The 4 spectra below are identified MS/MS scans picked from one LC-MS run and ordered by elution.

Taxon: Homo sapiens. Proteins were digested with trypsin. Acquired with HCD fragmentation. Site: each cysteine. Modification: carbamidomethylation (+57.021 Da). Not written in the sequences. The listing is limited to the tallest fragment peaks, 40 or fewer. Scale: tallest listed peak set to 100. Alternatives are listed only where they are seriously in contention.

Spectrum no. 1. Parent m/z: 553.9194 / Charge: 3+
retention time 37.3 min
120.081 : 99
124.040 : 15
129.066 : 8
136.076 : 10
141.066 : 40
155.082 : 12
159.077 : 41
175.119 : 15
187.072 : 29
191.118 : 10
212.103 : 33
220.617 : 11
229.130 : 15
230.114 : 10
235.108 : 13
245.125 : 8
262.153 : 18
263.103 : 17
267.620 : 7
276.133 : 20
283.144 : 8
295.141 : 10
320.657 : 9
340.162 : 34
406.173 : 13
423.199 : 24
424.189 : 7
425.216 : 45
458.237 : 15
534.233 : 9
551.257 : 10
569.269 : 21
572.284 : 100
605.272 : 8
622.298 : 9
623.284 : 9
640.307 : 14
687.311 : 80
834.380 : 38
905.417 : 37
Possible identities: {"GEPGGQTQAFDFYSR": "99%"}
Bonds covered: 8 of 14 | Protein: Phenazine biosynthesis-like domain-containing protein (PBLD, P30039) | Location: 202-216 | Taxon: Homo sapiens | Observed mass: 1658.736 Da | Order not fixed by the main ion series: G1-E2, P3-Q8
Fragment matches: F immonium (120.081) | Y immonium (136.076) | int(PG) (155.082) | a2 (159.077) | y1 (175.119) | b2 (187.072) | int(PGG) (212.103) | int(QT) (230.114) | int(FD-CO) (235.108) | y2-NH3 (245.125) | y2 (262.153) | int(FD) (263.103) | int(PGGQ) (340.162) | y3 (425.216) | int(PGGQTQ) (569.269) | y4 (572.284) | y10-NH3++ (623.284) | y5 (687.311) | y6 (834.380) | y7 (905.417)

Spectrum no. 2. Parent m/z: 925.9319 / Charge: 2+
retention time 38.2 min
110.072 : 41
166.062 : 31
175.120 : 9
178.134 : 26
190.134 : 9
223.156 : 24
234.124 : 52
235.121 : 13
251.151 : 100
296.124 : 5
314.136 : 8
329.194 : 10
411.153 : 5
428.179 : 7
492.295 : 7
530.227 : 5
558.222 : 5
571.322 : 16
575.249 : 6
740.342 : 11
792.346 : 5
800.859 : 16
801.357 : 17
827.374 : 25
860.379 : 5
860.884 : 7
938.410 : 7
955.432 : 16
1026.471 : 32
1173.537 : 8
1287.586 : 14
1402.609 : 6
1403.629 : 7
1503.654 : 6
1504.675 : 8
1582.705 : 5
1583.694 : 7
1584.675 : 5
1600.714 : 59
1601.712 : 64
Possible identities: {"LHPTDNFAQ(deam)SSCFGLR": "99%"}
Bonds covered: 9 of 15 | Protein: Phenazine biosynthesis-like domain-containing protein (PBLD, P30039) | Location: 53-68 | Taxon: Homo sapiens | Observed mass: 1849.849 Da | Order not fixed by the main ion series: L1-H2, Q9-C12, F13-L15
Fragment matches: H immonium (110.072) | y1 (175.120) | a2 (223.156) | int(HP) (235.121) | b2 (251.151) | int(PTD-H2O) (296.124) | int(PTD) (314.136) | int(PTDN) (428.179) | y4 (492.295) | int(PTDNF) (575.249) | y14-NH3++ (792.346) | y14++ (800.859) | y14++ iso1 (801.357) | y15-H2O++ (860.379) | y15-NH3++ (860.884) | y8-NH3 (938.410) | y8 (955.432) | y9 (1026.471) | y10 (1173.537) | y11 (1287.586) | y12 (1402.609) | y13 (1503.654) | y14-H2O (1582.705) | y14-NH3 (1583.694) | y14 (1600.714) | y14 iso1 (1601.712)

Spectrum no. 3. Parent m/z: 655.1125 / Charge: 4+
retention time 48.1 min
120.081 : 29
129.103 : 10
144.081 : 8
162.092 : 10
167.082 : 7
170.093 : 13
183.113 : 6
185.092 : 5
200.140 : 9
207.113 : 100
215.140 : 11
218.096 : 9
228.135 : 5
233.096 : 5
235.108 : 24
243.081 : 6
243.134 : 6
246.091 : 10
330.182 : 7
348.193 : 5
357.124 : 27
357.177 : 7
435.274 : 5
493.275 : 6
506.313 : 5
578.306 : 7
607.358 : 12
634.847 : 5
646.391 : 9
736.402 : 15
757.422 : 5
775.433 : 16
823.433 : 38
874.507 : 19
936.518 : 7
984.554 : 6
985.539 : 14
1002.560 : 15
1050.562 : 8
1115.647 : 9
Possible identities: {"SFLENLKVNTENLLQVENTGKVK": "90%"}
Bonds covered: 7 of 22 | Protein: Phenazine biosynthesis-like domain-containing protein (PBLD, P30039) | Location: 172-194 | Taxon: Homo sapiens | Observed mass: 2616.421 Da | Order not fixed by the main ion series: S1-F2, E4-L13, N18-K23
Fragment matches: F immonium (120.081) | y1-H2O (129.103) | int(NL-CO) (200.140) | a2 (207.113) | int(LE-CO) (215.140) | int(NL) (228.135) | b2 (235.108) | int(LE) (243.134) | b3-H2O (330.182) | b3 (348.193) | int(LEN) (357.177) | y9-NH3++ (493.275) | y6 (646.391) | y20+++ (757.422) | y7 (775.433) | y8 (874.507) | y9-H2O (984.554) | y9-NH3 (985.539) | y9 (1002.560) | y10 (1115.647)

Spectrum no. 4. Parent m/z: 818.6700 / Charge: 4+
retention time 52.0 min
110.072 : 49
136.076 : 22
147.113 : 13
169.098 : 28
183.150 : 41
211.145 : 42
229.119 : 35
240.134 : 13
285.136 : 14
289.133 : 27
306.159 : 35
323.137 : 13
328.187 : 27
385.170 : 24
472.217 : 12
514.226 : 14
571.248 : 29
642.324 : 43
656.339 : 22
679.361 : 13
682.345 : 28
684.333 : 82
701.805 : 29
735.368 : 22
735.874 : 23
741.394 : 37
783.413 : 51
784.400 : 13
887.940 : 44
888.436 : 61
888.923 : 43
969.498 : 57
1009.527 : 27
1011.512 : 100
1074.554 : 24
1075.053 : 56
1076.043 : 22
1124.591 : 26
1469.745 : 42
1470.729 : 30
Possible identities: {"(ac)-RAEDGIVLDLPLYPAHPQDFHEVEDLIK": "90%"}
Bonds covered: 9 of 27 | Protein: Phenazine biosynthesis-like domain-containing protein (PBLD, P30039) | Location: 114-141 | Taxon: Homo sapiens | Observed mass: 3270.651 Da | Order not fixed by the main ion series: R1-D4, L8-D9, P11-Y13, P14-H16, P17-I27
Fragment matches: H immonium (110.072) | Y immonium (136.076) | y1 (147.113) | int(PAH) (306.159) | int(VLD) (328.187) | b4 (514.226) | b5 (571.248) | a6 (656.339) | int(PLYPAH) (679.361) | b6 (684.333) | y12++ (735.368) | y12++ iso1 (735.874) | b7 (783.413) | y15++ (887.940) | y15++ iso1 (888.436) | b9 (1011.512) | y18++ (1074.554) | y18++ iso1 (1075.053) | b10 (1124.591) | y12 (1469.745)